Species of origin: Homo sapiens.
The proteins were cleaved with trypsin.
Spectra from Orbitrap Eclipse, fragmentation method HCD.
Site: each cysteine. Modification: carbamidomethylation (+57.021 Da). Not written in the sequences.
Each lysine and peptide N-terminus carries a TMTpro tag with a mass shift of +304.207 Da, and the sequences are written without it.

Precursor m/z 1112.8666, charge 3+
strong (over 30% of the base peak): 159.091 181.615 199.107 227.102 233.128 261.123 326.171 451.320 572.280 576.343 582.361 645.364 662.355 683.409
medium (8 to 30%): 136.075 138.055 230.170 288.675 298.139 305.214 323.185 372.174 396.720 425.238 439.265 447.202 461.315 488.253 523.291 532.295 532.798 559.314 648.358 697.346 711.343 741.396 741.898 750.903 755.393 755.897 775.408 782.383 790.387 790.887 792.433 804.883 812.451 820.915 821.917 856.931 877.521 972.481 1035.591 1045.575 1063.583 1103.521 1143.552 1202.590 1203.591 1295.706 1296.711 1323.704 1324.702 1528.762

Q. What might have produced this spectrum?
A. RDS[+79.9663]FIGTPYWMAPEVVMCETMK
Probability correct: 99%

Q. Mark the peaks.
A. y1 at 451.320, y2 at 582.361, y3 at 683.409, y4 at 812.451, y5 at 972.481, y6 at 1103.521, y7 at 1202.590, b1 at 461.315, b2 at 576.343, b2(2+) at 288.675, b3(2+) at 372.174, b9(2+) at 711.343, y11-18(2+) at 790.887, b2-17 at 559.314, b3-98 at 645.364, b3-98(2+) at 323.185, b4-98 at 792.433, b4-98(2+) at 396.720, b7-98 at 1063.583, b7-18 at 1143.552, b7-98(2+) at 532.295, b7-18(2+) at 572.280, b9-98 at 1323.704, b9-98(2+) at 662.355, b10-98(2+) at 755.393, b11-98(2+) at 820.915, int(TP) at 199.107, int(PE) at 227.102, int(PY-28) at 233.128, int(PY) at 261.123, int(APE) at 298.139, int(PEV) at 326.171, int(PEVV) at 425.238, int(PYW) at 447.202, Imm-Y at 136.075, Imm-W at 159.091, cleaved tag at 305.214, b7-98(2+) iso1 at 532.798, b10-98(2+) iso1 at 755.897, y7 iso1 at 1203.591

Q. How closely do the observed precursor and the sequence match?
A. Calculated m/z 1112.8656 implies an error of +0.9 ppm.

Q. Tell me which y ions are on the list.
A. y1, y2, y3, y4, y5, y6 and y7.

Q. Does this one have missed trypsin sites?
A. 1 missed: after R1.

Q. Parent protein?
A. Serine/threonine-protein kinase 10 (STK10, O94804), residues 189 to 210.